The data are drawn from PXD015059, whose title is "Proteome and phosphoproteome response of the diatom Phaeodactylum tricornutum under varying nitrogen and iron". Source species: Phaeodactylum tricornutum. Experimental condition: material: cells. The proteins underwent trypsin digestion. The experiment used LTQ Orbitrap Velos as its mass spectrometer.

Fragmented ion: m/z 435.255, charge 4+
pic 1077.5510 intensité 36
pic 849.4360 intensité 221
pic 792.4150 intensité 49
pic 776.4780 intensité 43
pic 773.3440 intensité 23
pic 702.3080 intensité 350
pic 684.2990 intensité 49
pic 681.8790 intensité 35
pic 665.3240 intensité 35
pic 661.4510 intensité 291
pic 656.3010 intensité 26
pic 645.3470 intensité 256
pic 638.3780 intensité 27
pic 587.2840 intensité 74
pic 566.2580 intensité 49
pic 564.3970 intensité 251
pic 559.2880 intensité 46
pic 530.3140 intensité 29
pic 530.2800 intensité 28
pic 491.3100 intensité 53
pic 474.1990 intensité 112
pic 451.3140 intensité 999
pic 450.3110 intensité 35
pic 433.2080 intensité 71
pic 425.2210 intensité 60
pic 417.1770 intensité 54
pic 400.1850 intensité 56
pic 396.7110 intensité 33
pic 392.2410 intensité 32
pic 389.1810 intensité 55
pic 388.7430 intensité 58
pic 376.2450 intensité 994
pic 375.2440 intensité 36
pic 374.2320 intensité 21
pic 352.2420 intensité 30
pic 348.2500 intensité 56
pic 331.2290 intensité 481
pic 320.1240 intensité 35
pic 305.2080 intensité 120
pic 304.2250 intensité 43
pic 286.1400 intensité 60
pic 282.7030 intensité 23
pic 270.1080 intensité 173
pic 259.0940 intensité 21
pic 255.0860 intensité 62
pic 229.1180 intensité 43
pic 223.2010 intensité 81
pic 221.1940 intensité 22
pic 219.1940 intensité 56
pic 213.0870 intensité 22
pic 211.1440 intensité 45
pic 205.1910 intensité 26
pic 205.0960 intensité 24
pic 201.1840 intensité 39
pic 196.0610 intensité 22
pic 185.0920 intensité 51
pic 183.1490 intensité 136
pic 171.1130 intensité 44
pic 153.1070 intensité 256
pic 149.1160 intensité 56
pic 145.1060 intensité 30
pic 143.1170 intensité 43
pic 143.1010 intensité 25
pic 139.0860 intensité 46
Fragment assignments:
143.1170 → internal GL-CO
171.1130 → internal GL
183.1490 → internal PL-CO
185.0920 → internal DP-CO
205.0960 → internal FG
211.1440 → internal PL
213.0870 → internal DP
229.1180 → internal LD
270.1080 → internal PGD
282.7030 → y2++
286.1400 → internal GLD
305.2080 → cleaved tag
320.1240 → internal GDF
331.2290 → y3++
348.2500 → a1
376.2450 → b1
388.7430 → y4++
417.1770 → internal PGDF
433.2080 → internal DFGL
451.3140 → y1
474.1990 → internal PGDFG
564.3970 → y2
645.3470 → b4
661.4510 → y3
681.8790 → y10++
776.4780 → y4
792.4150 → b5
849.4360 → b6
1077.5510 → b8
Potential peptides:
1) (itraq8)-APGDFGLDPLK(itraq8): very high, 99%
PTMs: an iTRAQ 8-plex tag on the N-terminus and an iTRAQ 8-plex tag on K11
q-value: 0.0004